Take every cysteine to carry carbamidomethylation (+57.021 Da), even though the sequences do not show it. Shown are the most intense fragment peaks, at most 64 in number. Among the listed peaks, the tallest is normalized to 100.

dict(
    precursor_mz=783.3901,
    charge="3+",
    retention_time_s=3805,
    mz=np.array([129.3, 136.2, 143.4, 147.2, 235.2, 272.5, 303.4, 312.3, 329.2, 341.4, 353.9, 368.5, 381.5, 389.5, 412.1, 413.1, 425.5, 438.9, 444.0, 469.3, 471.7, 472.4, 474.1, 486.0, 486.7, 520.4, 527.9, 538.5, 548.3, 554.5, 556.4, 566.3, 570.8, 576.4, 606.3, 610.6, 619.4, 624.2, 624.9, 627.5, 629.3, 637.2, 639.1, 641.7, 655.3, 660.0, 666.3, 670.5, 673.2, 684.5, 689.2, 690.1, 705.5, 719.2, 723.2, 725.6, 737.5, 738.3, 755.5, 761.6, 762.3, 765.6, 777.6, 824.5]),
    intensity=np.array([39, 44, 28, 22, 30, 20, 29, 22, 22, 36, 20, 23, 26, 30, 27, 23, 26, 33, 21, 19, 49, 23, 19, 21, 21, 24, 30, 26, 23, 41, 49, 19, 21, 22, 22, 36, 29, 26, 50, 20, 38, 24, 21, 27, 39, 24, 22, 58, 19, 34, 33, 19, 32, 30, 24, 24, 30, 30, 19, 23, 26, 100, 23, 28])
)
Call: AVTGYKDPYTGEQISLFQAMK as its M+1 isotope
Match confidence: 70%
Other contenders: AVTGYKDPYTGEQ(+0.98)ISLFQAMK [10%]; none of these [20%]
Peak assignments (first sequence): {"Y immonium": 136.2, "y(1)": 147.2, "b(4)": 329.2, "y(8)^2": 469.3, "b(5)-H2O": 474.1, "y(5)-H2O": 606.3, "y(5)": 624.2, "b(12)^2": 641.7, "y(6)": 737.5, "b(14)^2": 762.3, "y(7)": 824.5}

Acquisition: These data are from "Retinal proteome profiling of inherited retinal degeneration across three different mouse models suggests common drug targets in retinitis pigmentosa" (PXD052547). Organism of origin: Mus musculus. Recorded for this sample: material: retina; genotype: RhoP23H/WT heterozygous; health: retinitis pigmentosa model (autosomal dominant). The peptides result from digestion with trypsin. Instrument used: Orbitrap Fusion Lumos. Fragmentation used: HCD. Fragments were measured at unit resolution, so match them within 0.5 m/z.